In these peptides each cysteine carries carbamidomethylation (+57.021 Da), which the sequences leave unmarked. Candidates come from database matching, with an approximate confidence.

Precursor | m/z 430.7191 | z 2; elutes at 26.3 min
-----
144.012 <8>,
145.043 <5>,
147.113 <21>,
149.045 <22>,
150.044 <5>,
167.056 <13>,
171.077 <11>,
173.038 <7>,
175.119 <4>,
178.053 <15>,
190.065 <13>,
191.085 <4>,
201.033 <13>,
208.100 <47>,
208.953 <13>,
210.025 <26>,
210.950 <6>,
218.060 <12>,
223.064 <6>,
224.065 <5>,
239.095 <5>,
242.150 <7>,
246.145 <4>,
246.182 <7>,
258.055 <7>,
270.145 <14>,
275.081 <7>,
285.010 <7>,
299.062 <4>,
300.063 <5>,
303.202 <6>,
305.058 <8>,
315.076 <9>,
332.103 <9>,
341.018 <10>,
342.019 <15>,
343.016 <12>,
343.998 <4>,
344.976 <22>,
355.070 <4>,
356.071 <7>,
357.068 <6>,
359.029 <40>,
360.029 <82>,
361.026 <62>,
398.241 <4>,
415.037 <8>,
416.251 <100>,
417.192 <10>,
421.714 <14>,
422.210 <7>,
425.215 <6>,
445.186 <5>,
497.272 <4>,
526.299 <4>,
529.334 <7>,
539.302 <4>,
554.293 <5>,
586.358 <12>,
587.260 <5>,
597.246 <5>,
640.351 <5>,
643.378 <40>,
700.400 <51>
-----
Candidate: CGGGLP(ox)GVK
Certainty: strong
Formula: C35H61N11O12S; Monoisotopic mass: 859.4222 Da; Error: +1.7 ppm; Matched intensity: 38%; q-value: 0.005; Protein match: Brevican core protein (Bcan, Q61361); Residues: 321-329; Residues whose order the peaks leave open: none
Assignments:
-----
144.012 <8> "unknown",
145.043 <5> "unknown",
147.113 <21> "y1",
149.045 <22> "unknown",
150.044 <5> "unknown",
167.056 <13> "unknown",
171.077 <11> "unknown",
173.038 <7> "unknown",
175.119 <4> "unknown",
178.053 <15> "unknown",
190.065 <13> "a2",
191.085 <4> "unknown",
201.033 <13> "unknown",
208.100 <47> "unknown",
208.953 <13> "unknown",
210.025 <26> "unknown",
210.950 <6> "unknown",
218.060 <12> "b2",
223.064 <6> "unknown",
224.065 <5> "unknown",
239.095 <5> "unknown",
242.150 <7> "unknown",
246.145 <4> "unknown",
246.182 <7> "y2",
258.055 <7> "unknown",
270.145 <14> "internal-P(ox)GV",
275.081 <7> "b3",
285.010 <7> "unknown",
299.062 <4> "unknown",
300.063 <5> "unknown",
303.202 <6> "y3",
305.058 <8> "unknown",
315.076 <9> "unknown",
332.103 <9> "b4",
341.018 <10> "unknown",
342.019 <15> "unknown",
343.016 <12> "unknown",
343.998 <4> "unknown",
344.976 <22> "unknown",
355.070 <4> "unknown",
356.071 <7> "unknown",
357.068 <6> "unknown",
359.029 <40> "unknown",
360.029 <82> "unknown",
361.026 <62> "unknown",
398.241 <4> "y4-H2O",
415.037 <8> "unknown",
416.251 <100> "y4",
417.192 <10> "a5",
421.714 <14> "p-H2O^2",
422.210 <7> "p-NH3^2",
425.215 <6> "unknown",
445.186 <5> "b5",
497.272 <4> "unknown",
526.299 <4> "unknown",
529.334 <7> "y5",
539.302 <4> "unknown",
554.293 <5> "unknown",
586.358 <12> "y6",
587.260 <5> "unknown",
597.246 <5> "b7-H2O",
640.351 <5> "unknown",
643.378 <40> "y7",
700.400 <51> "y8"
-----

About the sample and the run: Species: Mus musculus. The sample: material: cerebrospinal fluid. Digestion enzyme: trypsin. Fragment spectra were generated by HCD and measured on Q Exactive HF.